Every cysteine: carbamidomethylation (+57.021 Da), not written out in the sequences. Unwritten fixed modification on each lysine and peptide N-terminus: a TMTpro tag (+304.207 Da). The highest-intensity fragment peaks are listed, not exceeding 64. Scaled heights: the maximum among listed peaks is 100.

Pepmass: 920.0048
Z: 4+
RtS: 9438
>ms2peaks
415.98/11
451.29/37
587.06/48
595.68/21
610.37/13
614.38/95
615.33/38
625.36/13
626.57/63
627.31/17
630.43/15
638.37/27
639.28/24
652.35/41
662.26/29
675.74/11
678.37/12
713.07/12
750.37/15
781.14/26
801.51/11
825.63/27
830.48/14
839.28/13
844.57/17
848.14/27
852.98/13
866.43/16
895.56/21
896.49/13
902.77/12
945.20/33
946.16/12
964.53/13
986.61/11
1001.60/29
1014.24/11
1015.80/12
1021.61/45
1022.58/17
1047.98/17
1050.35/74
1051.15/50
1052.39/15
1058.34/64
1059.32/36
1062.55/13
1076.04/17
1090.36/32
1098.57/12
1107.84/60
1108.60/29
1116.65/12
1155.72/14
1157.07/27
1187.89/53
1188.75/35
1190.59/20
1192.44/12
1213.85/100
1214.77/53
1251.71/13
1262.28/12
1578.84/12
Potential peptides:
#1 VLLSICSLLCDPNPDDPLVPDIAQIYK (0.99)
PTMs: only the fixed ones
Elemental formula: C153[13C]14H272N34[15N]4O49S2
Calculated mass: 3675.9753 Da
Error: +4.0 ppm
Intensity explained: 44%
Backbone bonds with an ion: 11 of 26
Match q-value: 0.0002
Protein: Ubiquitin-conjugating enzyme E2 D1 (UBE2D1, P51668)
Location: 102-128
Order taken from the database: V1-L3, S4-I5, C6-L8, C10-D11, P12-N13, P14-D16, P17-V19, D21-I25
Annotated peaks: y1 451.29; y2 614.38; y2 iso1 615.33; y8++ 626.57; b3 630.43; y11++ 781.14; b5 830.48; b13++ 895.56; y15++ or b15++ 1001.60; y6-H2O 1021.61; y6-H2O iso1 1022.58; y16++ 1050.35; b17-H2O++ or y17-H2O++ 1098.57; y17++ or b17++ 1107.84; y18++ 1187.89; b8 1190.59; b19++ 1213.85; y8 1251.71; b20++ 1262.28; b11 1578.84

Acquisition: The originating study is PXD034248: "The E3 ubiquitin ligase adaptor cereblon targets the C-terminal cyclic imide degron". The sample was sourced from Homo sapiens. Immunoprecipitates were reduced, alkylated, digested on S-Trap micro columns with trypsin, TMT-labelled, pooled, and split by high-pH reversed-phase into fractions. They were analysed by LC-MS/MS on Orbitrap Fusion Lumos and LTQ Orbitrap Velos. Peptides were generated by digestion with trypsin. MS/MS fragmentation: CID. Low-resolution MS/MS; allow 0.5 m/z on fragment masses.